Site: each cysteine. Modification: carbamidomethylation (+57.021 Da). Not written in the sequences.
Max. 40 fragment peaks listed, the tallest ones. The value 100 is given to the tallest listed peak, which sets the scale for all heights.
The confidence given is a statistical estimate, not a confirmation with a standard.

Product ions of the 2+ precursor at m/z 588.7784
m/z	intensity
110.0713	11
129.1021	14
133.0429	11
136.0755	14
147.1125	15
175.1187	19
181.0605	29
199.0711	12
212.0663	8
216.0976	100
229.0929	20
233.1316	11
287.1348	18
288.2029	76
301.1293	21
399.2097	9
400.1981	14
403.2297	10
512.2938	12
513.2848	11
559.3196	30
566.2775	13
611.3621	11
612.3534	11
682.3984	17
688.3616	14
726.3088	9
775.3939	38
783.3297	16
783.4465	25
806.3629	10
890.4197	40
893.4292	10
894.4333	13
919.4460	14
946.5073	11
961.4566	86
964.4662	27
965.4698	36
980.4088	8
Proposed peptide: SQADSEGVDIR
ID confidence: confident
PTMs: none | Calculated mass: 1175.5418 Da | Mass error: +0.3 ppm | Explained intensity: 51% | Bond coverage: 8 of 10 | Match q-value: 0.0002 | Observed mass: 1175.542 Da | Order not fixed by the main ion series: S1-Q2, G7-V8
Fragment assignments:
175.12 → y1
288.20 → y2
403.23 → y3
559.32 → y5
688.36 → y6
775.39 → y7
890.42 → y8
961.46 → y9
216.10 → b2
287.13 → b3
199.07 → b2-NH3

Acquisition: Digestion enzyme: trypsin. Recorded with HCD fragmentation (instrument: Orbitrap Fusion).